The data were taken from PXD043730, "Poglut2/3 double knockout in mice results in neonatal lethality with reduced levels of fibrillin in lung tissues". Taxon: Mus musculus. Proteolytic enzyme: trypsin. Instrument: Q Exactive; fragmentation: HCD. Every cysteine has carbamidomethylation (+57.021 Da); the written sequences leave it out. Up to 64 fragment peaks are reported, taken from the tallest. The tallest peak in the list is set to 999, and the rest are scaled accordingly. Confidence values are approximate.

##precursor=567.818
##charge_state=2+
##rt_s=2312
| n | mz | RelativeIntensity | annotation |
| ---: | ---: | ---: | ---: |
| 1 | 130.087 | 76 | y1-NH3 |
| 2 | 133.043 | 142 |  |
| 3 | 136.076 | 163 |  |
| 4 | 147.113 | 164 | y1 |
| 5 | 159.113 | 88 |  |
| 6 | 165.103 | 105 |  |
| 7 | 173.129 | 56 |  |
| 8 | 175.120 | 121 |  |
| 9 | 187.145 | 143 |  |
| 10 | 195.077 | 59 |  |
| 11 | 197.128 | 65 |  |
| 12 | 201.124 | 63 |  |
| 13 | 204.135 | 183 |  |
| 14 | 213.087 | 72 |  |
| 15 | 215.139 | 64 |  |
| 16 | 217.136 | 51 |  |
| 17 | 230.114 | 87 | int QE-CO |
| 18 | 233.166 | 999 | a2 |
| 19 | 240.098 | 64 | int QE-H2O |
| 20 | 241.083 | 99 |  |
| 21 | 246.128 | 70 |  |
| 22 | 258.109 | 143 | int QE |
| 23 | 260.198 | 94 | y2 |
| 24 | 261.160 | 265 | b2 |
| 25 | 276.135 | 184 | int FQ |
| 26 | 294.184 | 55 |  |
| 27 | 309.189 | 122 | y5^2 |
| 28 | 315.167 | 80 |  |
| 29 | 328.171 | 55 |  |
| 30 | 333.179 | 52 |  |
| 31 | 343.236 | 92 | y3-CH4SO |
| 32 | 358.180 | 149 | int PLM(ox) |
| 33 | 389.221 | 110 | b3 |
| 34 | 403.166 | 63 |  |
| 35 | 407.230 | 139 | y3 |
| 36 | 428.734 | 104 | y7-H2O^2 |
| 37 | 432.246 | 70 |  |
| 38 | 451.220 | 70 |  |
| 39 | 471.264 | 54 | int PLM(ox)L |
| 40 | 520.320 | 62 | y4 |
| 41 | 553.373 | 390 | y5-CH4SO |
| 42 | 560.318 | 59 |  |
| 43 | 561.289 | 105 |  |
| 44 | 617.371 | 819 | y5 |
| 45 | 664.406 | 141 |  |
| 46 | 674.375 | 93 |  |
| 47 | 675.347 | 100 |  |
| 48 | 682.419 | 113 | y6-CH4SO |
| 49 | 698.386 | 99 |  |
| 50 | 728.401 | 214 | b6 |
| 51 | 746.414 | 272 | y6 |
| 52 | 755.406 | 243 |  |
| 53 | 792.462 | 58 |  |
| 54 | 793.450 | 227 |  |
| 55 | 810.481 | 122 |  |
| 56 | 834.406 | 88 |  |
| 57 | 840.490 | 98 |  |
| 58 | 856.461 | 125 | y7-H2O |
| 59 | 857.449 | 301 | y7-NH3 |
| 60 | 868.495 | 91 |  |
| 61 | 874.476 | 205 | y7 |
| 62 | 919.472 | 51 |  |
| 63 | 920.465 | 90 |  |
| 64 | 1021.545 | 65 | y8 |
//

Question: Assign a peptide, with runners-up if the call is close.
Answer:
  LFQEPLM(ox)LK - very high

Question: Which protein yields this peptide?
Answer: Procathepsin L (Ctsl, P06797), residues 105 to 113.

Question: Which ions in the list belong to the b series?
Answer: b2, b3 and b6.

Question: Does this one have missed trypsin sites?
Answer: No missed cleavages.

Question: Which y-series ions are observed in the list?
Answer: y1, y2, y3, y4, y5, y6, y7 and y8.